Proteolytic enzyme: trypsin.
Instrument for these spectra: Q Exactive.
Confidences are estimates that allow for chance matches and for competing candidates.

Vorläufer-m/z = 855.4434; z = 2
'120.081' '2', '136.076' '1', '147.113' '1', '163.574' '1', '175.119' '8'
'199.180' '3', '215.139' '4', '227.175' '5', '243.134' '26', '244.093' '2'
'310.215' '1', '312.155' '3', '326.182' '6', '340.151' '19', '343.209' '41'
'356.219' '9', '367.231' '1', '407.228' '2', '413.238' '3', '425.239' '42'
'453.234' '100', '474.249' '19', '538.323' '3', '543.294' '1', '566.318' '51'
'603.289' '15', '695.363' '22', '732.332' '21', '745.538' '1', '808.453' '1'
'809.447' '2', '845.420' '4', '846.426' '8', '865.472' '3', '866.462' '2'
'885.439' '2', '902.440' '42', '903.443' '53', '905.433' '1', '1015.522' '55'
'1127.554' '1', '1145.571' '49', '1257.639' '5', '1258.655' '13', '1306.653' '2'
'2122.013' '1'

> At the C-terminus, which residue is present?
That is arginine (R).

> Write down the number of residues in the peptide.
The peptide is 15 residues long.

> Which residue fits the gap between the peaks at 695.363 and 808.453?
Taking the difference yields 113.090, in agreement with leucine or isoleucine (L/I), residue mass 113.084.

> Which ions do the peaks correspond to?
175.119 y1; 199.180 internal LL-CO; 215.139 internal LE-CO; 227.175 internal LL; 243.134 internal LE; 312.155 a3; 326.182 y3-NH3; 340.151 b3; 343.209 y3; 356.219 internal LLE; 413.238 internal LEIG; 425.239 a4; 453.234 b4; 474.249 y4; 538.323 a5; 566.318 b5; 603.289 y5; 695.363 b6; 732.332 y6; 808.453 b7; 845.420 y7; 865.472 b8; 902.440 y8; 1015.522 y9; 1127.554 y10-NH3; 1257.639 y11

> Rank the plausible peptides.
- (pyro)-QDLLLEIGLEEMPAR | confident, 99%

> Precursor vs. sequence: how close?
theoretical_mz=855.4426; error=+1.0 ppm.

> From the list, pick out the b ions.
b3, b4, b5, b6, b7 and b8.

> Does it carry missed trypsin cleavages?
The peptide contains none.